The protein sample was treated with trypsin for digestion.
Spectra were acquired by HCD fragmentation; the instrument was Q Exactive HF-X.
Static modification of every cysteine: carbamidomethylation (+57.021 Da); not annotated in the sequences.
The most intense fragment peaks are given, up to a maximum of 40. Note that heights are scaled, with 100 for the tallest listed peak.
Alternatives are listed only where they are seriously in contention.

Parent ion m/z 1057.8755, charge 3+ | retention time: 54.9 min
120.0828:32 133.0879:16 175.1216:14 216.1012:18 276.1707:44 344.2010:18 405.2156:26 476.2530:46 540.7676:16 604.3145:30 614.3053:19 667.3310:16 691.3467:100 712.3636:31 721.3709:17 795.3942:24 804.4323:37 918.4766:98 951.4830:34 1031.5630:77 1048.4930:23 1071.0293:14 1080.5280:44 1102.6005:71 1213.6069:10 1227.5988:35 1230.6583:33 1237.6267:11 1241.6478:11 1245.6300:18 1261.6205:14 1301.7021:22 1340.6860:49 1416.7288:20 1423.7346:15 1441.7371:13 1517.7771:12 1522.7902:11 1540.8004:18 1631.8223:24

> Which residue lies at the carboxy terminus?
Arginine (R).

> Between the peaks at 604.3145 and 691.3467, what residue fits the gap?
The gap comes to 87.0322. The residue that fits is serine (S), residue mass 87.0320.

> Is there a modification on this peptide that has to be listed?
None.

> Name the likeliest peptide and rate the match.
MIEHGVQGVEFITVNTDAQALNLSQAETR, probability 99%

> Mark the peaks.
691.3467 -> y6, 918.4766 -> y8, 1031.5630 -> y9, 1102.6005 -> y10, 1340.6860 -> b12, 476.2530 -> y4, 276.1707 -> y2, 1080.5280 -> b10, 804.4323 -> y7, 1227.5988 -> b11, 951.4830 -> b9, 1230.6583 -> y11, 120.0828 -> Imm-F, 712.3636 -> b13-H2O 2+, 604.3145 -> y5, 405.2156 -> y3, 1631.8223 -> y15, 795.3942 -> b7, 1301.7021 -> y12, 1416.7288 -> y13, 614.3053 -> b11 2+, 1540.8004 -> b14, 216.1012 -> internal NT, 721.3709 -> b13 2+, 667.3310 -> b6, 540.7676 -> b10 2+, 1423.7346 -> b13-H2O, 1071.0293 -> b20 2+, 175.1216 -> y1, 1441.7371 -> b13, 1517.7771 -> y14, 1522.7902 -> b14-H2O

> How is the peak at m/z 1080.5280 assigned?
The peak at m/z 1080.5280 belongs to b10, i.e. the first 10 residues (MIEHGVQGVE), charge 1+.

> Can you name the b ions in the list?
b6, b7, b9, b10, b11, b12, b13, b14 and b20.

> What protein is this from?
Cell division protein FtsZ (ftsZ, A0A1D2K4K9, Brochothrix thermosphacta), residues 30 to 58.